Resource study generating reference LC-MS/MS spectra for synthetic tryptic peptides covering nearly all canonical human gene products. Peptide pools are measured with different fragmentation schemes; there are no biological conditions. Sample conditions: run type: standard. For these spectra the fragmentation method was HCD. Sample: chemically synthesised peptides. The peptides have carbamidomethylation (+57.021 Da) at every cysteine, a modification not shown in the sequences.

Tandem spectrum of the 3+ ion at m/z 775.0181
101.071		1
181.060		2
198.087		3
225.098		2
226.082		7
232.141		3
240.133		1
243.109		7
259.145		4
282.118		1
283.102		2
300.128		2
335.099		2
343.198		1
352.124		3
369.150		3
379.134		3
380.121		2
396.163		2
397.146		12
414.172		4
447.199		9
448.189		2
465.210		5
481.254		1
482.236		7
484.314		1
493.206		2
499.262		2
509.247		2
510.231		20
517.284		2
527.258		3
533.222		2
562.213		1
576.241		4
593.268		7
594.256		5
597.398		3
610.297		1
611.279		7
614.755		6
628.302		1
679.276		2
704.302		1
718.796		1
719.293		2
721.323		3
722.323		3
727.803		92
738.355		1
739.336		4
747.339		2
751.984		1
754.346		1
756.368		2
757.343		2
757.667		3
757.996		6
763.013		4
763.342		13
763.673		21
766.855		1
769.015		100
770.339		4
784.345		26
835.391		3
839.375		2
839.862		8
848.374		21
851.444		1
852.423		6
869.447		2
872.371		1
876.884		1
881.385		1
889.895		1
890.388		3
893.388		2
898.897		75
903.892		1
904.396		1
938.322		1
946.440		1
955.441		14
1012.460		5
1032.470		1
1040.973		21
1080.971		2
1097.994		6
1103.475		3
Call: QNGNITQIPEYGDTCDREGR
ID confidence: 0.99
PTMs: only the fixed ones
Mass error: +1.3 ppm
Explained intensity: 78%
Assigned peaks:
769.015: parent-18^3+
727.803: y12^2+
898.897: y15^2+
784.345: y13^2+
1040.973: y18^2+
848.374: y14^2+
510.231: b5-17
955.441: y16^2+
397.146: b4-17
447.199: y7^2+
839.862: y14-17^2+
611.279: b6-17
243.109: b2
226.082: b2-17
614.755: y10^2+
852.423: b8-17
1097.994: y19^2+
1012.460: y17^2+
414.172: b4
259.145: y4^2+
739.336: b7-17
232.141: y2
890.388: y15-17^2+
527.258: b5
533.222: y9^2+
893.388: y7
719.293: y12-17^2+
225.098: b2-18
396.163: b4-18
839.375: y14-18^2+
517.284: y4
509.247: b5-18
283.102: b3-17
679.276: y11^2+
300.128: b3
756.368: b7
499.262: a5
869.447: b8
562.213: internal PEYGD
851.444: b8-18
628.302: b6
101.071: a1
738.355: b7-18
610.297: b6-18
946.440: y16-18^2+
282.118: b3-18
343.198: internal ITQ
718.796: y12-18^2+
889.895: y15-18^2+